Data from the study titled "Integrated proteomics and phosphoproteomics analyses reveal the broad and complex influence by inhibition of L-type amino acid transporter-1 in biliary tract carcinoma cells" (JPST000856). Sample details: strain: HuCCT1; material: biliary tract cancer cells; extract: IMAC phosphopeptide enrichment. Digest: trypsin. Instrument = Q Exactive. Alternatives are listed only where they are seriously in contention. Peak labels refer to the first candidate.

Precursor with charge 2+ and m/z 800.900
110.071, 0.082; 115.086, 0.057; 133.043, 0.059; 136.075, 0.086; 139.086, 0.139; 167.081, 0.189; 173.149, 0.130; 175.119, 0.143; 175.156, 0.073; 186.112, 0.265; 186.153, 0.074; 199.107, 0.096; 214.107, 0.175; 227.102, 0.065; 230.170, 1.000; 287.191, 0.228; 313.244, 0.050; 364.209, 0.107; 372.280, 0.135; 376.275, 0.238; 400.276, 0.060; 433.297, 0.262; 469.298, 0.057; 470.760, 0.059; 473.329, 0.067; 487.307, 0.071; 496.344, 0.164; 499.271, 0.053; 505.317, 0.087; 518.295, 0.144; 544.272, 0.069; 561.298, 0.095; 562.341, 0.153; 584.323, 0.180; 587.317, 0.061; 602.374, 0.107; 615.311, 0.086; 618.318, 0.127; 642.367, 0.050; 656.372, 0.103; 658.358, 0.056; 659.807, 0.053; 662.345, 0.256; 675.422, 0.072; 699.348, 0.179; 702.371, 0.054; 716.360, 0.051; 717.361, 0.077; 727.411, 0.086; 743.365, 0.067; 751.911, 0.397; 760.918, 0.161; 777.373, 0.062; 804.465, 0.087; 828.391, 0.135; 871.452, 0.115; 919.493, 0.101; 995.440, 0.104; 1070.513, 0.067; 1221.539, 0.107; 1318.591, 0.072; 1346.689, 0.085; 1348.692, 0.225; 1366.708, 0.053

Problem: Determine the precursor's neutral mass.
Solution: 1599.785 Da, where the mass equals 2 times (m/z − 1.00728).

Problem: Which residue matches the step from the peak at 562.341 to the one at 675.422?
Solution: For a gap of 113.081, the match is leucine or isoleucine (L/I), with residue mass 113.084.

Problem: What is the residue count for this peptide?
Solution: 10 amino acid residues.

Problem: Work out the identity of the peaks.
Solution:
y1: 376.275
y2: 433.297
y3: 562.341
y4: 675.422
y5: 804.465
y6: 919.493
b1: 287.191
b2: 400.276
b3-98: 469.298
b4-98: 584.323
b5-98: 699.348
b6-98: 828.391
b8-98: 1070.513
a2: 372.280
p-98^2: 751.911
cleaved tag: 230.170

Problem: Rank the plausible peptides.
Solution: {"[+229.1629]-GIS[+79.9663]DDEIEGK[+229.1629]": "confident"}

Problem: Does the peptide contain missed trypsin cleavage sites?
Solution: No, none.